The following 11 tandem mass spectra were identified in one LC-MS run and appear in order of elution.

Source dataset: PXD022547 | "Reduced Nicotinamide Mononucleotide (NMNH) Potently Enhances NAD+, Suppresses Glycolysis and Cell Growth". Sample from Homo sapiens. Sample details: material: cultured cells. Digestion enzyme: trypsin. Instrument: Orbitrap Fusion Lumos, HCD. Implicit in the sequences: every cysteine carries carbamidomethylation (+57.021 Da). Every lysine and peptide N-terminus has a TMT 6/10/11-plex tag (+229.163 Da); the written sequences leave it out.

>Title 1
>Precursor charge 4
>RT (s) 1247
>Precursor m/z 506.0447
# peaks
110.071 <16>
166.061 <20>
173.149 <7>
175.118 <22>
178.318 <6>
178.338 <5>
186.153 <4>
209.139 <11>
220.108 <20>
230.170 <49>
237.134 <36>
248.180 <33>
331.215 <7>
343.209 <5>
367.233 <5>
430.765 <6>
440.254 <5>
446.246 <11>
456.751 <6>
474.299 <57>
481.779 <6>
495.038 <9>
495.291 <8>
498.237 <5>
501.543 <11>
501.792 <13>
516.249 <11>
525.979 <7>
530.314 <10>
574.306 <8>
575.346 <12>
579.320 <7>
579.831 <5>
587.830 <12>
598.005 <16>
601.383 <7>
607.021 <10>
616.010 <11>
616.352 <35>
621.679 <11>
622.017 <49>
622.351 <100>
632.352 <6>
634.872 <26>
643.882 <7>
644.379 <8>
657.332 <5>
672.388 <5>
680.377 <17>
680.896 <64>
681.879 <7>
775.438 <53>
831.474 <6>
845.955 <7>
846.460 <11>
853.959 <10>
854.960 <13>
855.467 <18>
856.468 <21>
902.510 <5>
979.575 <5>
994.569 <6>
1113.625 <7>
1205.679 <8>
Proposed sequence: SEQQKATEKER, probability 90%
Fragment assignments:
* 175.12 = y1
* 230.17 = intact tag
* 331.22 = y3²⁺
* 446.25 = b2
* 481.78 = y6²⁺
* 501.54 = precursor-H2O⁴⁺
* 501.79 = precursor-NH3⁴⁺
* 525.98 = y9³⁺
* 530.31 = b5²⁺
* 574.31 = b3
* 616.35 = b7²⁺
* 1113.63 = b6-NH3

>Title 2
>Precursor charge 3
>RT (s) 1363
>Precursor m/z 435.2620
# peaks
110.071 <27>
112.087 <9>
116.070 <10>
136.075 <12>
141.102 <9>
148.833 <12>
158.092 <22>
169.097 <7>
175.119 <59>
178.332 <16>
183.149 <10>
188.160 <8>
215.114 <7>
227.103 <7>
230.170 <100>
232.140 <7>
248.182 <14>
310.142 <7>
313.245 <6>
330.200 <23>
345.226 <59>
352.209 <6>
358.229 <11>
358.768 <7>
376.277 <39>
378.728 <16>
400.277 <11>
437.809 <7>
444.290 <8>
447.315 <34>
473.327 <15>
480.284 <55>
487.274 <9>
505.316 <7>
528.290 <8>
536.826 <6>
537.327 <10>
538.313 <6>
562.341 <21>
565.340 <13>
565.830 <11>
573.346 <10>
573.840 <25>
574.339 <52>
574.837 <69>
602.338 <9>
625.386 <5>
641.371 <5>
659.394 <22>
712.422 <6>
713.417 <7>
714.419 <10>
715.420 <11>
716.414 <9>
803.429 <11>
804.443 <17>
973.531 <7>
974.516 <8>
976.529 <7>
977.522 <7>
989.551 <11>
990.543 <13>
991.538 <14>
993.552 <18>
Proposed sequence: QEKDLGR, probability 98%
Fragment assignments:
* 112.09 = imm(R-NH3)
* 158.09 = y1-NH3
* 175.12 = y1
* 215.11 = y2-NH3
* 230.17 = intact tag
* 232.14 = y2
* 345.23 = y3
* 358.23 = b1
* 480.28 = b4²⁺
* 487.27 = b2
* 536.83 = b5²⁺
* 565.34 = b6²⁺
* 602.34 = internal-EKD
* 715.42 = internal-EKDL

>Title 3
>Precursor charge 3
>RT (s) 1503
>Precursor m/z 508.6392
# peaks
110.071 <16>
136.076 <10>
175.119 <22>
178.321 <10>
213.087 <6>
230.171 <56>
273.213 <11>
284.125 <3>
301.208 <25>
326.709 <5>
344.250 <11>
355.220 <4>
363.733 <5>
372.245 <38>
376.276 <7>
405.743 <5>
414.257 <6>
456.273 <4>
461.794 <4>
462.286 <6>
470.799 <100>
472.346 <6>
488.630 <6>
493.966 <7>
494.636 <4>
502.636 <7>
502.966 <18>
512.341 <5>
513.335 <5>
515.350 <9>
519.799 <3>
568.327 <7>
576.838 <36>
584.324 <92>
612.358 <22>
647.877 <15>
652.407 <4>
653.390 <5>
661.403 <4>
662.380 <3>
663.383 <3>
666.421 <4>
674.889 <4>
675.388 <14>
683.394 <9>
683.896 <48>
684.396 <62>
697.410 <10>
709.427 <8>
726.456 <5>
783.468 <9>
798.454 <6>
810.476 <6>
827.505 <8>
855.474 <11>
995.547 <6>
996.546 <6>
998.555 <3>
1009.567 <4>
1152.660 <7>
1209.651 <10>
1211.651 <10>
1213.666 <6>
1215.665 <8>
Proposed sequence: AAPDITGHKR, probability 99%
Fragment assignments:
* 110.07 = imm(H)
* 175.12 = y1
* 213.09 = internal-PD
* 230.17 = intact tag
* 273.21 = a1
* 284.13 = internal-APD
* 301.21 = b1
* 326.71 = y3-NH3²⁺
* 344.25 = a2
* 355.22 = y4-NH3²⁺
* 363.73 = y4²⁺
* 372.25 = b2
* 405.74 = y5-NH3²⁺
* 414.26 = y5²⁺
* 461.79 = y6-H2O²⁺
* 462.29 = y6-NH3²⁺
* 470.80 = y6²⁺
* 502.64 = precursor-H2O³⁺
* 502.97 = precursor-NH3³⁺
* 515.35 = y2-NH3
* 519.80 = y7-NH3²⁺
* 568.33 = y8-NH3²⁺
* 576.84 = y8²⁺
* 584.32 = b4
* 612.36 = y9²⁺
* 652.41 = y3-NH3
* 653.39 = internal-TGHK
* 697.41 = b5
* 709.43 = y4-NH3
* 726.46 = y4
* 798.45 = b6
* 810.48 = y5-NH3
* 827.51 = y5
* 855.47 = b7
* 1152.66 = y8

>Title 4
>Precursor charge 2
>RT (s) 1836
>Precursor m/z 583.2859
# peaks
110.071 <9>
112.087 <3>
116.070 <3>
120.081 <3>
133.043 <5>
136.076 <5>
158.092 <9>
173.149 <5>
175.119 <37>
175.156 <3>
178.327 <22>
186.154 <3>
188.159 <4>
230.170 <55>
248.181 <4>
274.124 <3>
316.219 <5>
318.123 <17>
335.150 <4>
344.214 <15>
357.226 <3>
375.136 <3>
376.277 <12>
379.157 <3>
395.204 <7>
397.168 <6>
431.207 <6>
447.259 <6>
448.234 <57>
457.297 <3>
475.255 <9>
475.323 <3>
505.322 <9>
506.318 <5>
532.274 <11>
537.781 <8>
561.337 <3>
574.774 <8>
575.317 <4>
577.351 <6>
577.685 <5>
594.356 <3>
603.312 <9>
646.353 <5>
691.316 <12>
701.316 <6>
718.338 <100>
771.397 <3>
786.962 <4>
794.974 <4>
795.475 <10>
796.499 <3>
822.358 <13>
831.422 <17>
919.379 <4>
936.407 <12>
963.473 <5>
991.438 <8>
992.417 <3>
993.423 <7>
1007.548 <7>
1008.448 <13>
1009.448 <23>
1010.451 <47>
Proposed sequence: NMGADLCR, probability 99%
Fragment assignments:
* 112.09 = imm(R-NH3)
* 133.04 = imm(C(cam))
* 158.09 = y1-NH3
* 175.12 = y1
* 230.17 = intact tag
* 274.12 = internal-LC
* 316.22 = a1
* 318.12 = y2-NH3
* 335.15 = y2
* 344.21 = b1
* 375.14 = internal-MGAD
* 431.21 = y3-NH3
* 447.26 = a2
* 448.23 = y3
* 475.26 = b2
* 532.27 = b3
* 574.77 = precursor-NH3²⁺
* 575.32 = a4
* 603.31 = b4
* 691.32 = y6
* 701.32 = b5-NH3
* 718.34 = b5
* 822.36 = y7
* 831.42 = b6

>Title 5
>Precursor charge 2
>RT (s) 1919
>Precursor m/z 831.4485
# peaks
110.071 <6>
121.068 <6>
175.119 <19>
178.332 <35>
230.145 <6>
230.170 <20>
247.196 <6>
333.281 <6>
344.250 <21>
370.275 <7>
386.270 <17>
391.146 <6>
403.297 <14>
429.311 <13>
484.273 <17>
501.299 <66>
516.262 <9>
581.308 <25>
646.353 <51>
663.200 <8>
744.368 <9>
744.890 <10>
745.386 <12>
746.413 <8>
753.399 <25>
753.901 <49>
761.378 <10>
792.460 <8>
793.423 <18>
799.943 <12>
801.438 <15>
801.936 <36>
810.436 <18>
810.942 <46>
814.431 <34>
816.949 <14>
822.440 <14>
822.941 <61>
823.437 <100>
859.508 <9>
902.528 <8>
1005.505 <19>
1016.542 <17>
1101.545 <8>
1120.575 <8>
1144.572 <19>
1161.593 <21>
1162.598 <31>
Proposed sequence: RDPFRDSPLSSR, probability 90%
Fragment assignments:
* 175.12 = y1
* 230.17 = intact tag
* 386.27 = b1
* 484.27 = b2-NH3
* 501.30 = b2
* 581.31 = y10²⁺
* 646.35 = y6
* 761.38 = y7
* 822.44 = precursor-H2O²⁺
* 822.94 = precursor-NH3²⁺
* 823.44 = precursor-NH3²⁺ iso1
* 1016.54 = b6
* 1144.57 = y10-NH3
* 1161.59 = y10

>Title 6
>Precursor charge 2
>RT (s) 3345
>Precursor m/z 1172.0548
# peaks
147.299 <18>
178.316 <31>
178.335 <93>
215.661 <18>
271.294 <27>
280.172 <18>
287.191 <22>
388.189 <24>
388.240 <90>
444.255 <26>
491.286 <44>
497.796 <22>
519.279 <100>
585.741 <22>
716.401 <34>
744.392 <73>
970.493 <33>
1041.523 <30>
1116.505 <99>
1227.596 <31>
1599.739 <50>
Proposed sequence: GTMPQPEAWPGASCAETPAR, probability 90%
Fragment assignments:
* 287.19 = b1
* 388.24 = b2
* 444.26 = y4
* 491.29 = a3
* 519.28 = b3
* 744.39 = b5
* 970.49 = b7
* 1041.52 = b8
* 1116.51 = y11
* 1227.60 = b9
* 1599.74 = y15

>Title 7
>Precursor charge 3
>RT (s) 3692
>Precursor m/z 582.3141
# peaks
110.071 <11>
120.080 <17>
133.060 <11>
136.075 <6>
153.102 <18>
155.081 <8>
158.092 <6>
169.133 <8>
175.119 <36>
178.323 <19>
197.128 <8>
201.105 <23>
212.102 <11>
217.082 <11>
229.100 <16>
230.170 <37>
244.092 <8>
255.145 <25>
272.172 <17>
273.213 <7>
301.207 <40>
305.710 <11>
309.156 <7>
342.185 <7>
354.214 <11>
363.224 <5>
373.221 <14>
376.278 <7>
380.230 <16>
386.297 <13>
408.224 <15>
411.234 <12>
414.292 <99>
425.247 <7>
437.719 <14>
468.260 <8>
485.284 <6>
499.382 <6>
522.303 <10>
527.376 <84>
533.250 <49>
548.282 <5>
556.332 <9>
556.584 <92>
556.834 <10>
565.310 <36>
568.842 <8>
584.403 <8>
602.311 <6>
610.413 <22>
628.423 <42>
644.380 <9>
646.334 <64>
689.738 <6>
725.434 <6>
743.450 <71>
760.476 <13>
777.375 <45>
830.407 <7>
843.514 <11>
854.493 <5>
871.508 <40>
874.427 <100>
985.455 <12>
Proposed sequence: AILTDQPMICTPR, probability 99%
Fragment assignments:
* 158.09 = y1-NH3
* 175.12 = y1
* 201.11 = internal-PM-CO
* 217.08 = internal-TD
* 229.10 = internal-PM
* 230.17 = intact tag
* 244.09 = internal-DQ
* 255.15 = y2-NH3
* 272.17 = y2
* 273.21 = a1
* 301.21 = b1
* 342.19 = internal-PMI
* 373.22 = y3
* 386.30 = a2
* 414.29 = b2
* 437.72 = y7²⁺
* 499.38 = a3
* 527.38 = b3
* 533.25 = y4
* 610.41 = b4-H2O
* 628.42 = b4
* 646.33 = y5
* 725.43 = b5-H2O
* 743.45 = b5
* 777.38 = y6
* 843.51 = a6
* 871.51 = b6
* 874.43 = y7
* 985.46 = y8-NH3

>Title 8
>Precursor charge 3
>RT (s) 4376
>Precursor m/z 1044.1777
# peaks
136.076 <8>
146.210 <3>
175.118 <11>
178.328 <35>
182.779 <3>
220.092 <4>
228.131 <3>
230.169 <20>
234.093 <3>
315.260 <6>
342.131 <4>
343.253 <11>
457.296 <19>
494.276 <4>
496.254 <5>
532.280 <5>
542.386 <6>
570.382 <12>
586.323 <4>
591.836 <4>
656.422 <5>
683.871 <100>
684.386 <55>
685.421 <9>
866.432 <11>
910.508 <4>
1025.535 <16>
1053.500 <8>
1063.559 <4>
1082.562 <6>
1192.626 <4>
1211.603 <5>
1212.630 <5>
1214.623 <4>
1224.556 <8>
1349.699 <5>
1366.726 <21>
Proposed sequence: LNINPEDGMADYSDPSYVKQMER, probability 90%
Fragment assignments:
* 136.08 = imm(Y)
* 175.12 = y1
* 228.13 = internal-NI
* 230.17 = intact tag
* 315.26 = a1
* 342.13 = internal-PED
* 343.25 = b1
* 457.30 = b2
* 542.39 = a3
* 570.38 = b3
* 591.84 = y7²⁺
* 683.87 = y9²⁺
* 866.43 = y12²⁺
* 910.51 = b6
* 1025.54 = b7
* 1053.50 = y16²⁺
* 1082.56 = b8
* 1349.70 = y9-NH3
* 1366.73 = y9

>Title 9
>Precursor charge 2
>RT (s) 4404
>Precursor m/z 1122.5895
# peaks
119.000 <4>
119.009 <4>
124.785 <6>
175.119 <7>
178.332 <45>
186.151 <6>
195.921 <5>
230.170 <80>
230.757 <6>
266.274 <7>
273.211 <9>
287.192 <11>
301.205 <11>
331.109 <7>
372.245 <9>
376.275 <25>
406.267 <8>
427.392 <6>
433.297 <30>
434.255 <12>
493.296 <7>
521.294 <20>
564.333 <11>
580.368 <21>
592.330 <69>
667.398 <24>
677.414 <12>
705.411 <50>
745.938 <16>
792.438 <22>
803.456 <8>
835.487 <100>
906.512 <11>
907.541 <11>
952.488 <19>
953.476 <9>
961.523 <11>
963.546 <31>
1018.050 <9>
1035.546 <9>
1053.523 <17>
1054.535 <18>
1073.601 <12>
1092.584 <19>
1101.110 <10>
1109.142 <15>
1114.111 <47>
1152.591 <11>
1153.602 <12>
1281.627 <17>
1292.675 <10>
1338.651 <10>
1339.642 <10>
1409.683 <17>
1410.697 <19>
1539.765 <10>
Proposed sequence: GFSAISCTVEGAPASFGK, probability 99%
Fragment assignments:
* 230.17 = intact tag
* 287.19 = b1
* 376.28 = y1
* 406.27 = a2
* 433.30 = y2
* 434.26 = b2
* 493.30 = a3
* 521.29 = b3
* 564.33 = a4
* 580.37 = y3
* 592.33 = b4
* 667.40 = y4
* 677.41 = a5
* 705.41 = b5
* 792.44 = b6
* 835.49 = y6
* 906.51 = y7
* 952.49 = b7
* 963.55 = y8
* 1053.52 = b8
* 1054.54 = b8 iso1
* 1092.58 = y9
* 1152.59 = b9
* 1153.60 = b9 iso1
* 1281.63 = b10
* 1338.65 = b11
* 1339.64 = b11 iso1
* 1409.68 = b12
* 1410.70 = b12 iso1
* 1539.77 = y13

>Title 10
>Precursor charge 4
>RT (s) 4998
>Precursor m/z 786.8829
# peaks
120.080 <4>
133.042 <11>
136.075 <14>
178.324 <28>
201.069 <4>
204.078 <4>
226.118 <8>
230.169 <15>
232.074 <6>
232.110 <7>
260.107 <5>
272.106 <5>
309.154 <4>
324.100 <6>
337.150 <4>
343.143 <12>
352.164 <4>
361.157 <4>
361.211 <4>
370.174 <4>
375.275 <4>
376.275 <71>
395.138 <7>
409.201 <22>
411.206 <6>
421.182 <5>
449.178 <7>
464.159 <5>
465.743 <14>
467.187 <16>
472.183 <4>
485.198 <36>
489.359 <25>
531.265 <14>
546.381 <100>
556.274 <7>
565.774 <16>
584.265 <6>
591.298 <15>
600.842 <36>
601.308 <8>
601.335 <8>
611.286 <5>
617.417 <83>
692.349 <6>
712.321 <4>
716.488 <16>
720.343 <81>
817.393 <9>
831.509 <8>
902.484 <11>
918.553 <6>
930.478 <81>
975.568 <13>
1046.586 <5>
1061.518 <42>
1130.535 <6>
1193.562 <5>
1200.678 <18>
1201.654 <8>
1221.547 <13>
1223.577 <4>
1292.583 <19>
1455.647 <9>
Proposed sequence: MTEEPLMCAYCVTEPGAGSDVAGIK, probability 99%
Fragment assignments:
* 133.04 = imm(C(cam))
* 136.08 = imm(Y)
* 204.08 = internal-CA-CO
* 226.12 = internal-PGA
* 230.17 = intact tag
* 232.07 = internal-CA
* 232.11 = internal-CV-CO
* 260.11 = internal-CV
* 324.10 = internal-YC
* 361.21 = b1
* 370.17 = internal-PGAGS
* 376.28 = y1
* 395.14 = internal-CAY
* 485.20 = internal-PGAGSD
* 489.36 = y2
* 546.38 = y3
* 591.30 = b3
* 600.84 = y11²⁺
* 617.42 = y4
* 692.35 = a4
* 716.49 = y5
* 720.34 = b4
* 817.39 = b5
* 831.51 = y6
* 902.48 = a6
* 918.55 = y7
* 930.48 = b6
* 975.57 = y8
* 1061.52 = b7
* 1193.56 = a8
* 1200.68 = y11
* 1221.55 = b8
* 1292.58 = b9
* 1455.65 = b10

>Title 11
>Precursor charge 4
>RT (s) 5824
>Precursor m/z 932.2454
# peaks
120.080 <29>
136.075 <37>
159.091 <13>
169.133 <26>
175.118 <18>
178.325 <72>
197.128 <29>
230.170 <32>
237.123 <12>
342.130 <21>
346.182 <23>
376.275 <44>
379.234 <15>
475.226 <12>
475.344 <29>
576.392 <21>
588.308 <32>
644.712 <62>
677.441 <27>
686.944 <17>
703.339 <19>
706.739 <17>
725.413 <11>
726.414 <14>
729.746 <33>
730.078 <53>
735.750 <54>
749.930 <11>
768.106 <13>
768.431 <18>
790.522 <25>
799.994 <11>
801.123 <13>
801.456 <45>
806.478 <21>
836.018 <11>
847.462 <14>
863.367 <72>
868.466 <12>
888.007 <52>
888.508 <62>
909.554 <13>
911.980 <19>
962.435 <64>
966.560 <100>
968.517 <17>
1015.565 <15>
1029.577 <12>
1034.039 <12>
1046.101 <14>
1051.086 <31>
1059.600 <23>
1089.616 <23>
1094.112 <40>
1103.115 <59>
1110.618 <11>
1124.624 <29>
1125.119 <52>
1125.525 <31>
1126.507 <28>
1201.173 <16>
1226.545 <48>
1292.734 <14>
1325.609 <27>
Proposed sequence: WLKKEPEAFDWSPVVTYVCDLEGNR, probability 99%
Fragment assignments:
* 120.08 = imm(F)
* 136.08 = imm(Y)
* 159.09 = imm(W)
* 169.13 = internal-PV-CO
* 175.12 = y1
* 197.13 = internal-PV
* 230.17 = intact tag
* 346.18 = y3
* 475.23 = y4
* 588.31 = y5
* 644.71 = b10³⁺
* 686.94 = b5²⁺
* 703.34 = y6
* 706.74 = b11³⁺
* 735.75 = b12³⁺
* 768.11 = b13³⁺
* 799.99 = b7²⁺
* 801.12 = b14³⁺
* 863.37 = y7
* 962.44 = y8
* 966.56 = b10²⁺
* 1051.09 = b11-NH3²⁺
* 1059.60 = b11²⁺
* 1094.11 = b12-H2O²⁺
* 1103.12 = b12²⁺
* 1201.17 = b14²⁺
* 1226.55 = y10
* 1292.73 = b16-NH3²⁺
* 1325.61 = y11